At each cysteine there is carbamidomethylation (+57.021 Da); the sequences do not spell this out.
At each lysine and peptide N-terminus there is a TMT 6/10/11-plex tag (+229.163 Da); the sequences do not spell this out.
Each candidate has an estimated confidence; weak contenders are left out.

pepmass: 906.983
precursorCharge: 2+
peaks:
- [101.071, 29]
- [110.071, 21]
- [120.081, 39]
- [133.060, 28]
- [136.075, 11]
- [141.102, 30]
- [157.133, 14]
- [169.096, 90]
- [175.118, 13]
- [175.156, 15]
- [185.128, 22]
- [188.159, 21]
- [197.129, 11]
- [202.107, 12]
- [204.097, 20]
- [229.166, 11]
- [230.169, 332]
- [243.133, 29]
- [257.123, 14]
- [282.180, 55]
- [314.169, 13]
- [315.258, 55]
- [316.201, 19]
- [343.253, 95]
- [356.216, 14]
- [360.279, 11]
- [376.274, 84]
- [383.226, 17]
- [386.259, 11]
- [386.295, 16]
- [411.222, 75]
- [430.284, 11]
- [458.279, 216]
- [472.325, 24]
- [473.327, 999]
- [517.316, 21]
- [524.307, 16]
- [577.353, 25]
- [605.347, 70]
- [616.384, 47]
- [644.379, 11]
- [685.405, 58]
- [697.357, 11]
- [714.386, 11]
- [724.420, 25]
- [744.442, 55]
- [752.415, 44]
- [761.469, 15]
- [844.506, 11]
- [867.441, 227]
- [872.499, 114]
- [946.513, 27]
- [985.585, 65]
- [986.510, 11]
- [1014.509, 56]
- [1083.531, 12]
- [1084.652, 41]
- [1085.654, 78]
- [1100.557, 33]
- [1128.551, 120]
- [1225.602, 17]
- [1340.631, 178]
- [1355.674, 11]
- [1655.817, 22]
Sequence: LDFFDFNPDPK (confident, 99%)
Formula: C81[13C]8H127N15[15N]2O23 | Protein match: Sodium-dependent multivitamin transporter (NEMVEDRAFT_v1g21386, A7S7I6) | Taxon: Nematostella vectensis | Observed mass: 1811.951 Da
Marked peaks: 120.081 (Imm-F) | 230.169 (intact tag) | 315.258 (a1) | 343.253 (b1) | 376.274 (y1) | 430.284 (a2) | 458.279 (b2) | 473.327 (y2) | 577.353 (a3) | 605.347 (b3) | 685.405 (y4) | 724.420 (a4) | 752.415 (b4) | 867.441 (b5) | 946.513 (y6) | 986.510 (a6) | 1014.509 (b6) | 1100.557 (a7) | 1128.551 (b7) | 1225.602 (b8) | 1340.631 (b9) | 1355.674 (y9)

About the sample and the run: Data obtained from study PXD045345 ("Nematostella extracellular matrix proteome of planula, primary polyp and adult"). Sample organism: Nematostella vectensis. Conditions of this sample: material: decellularized mesoglea (extracellular matrix). The protease used was trypsin. Which instrument? Q Exactive.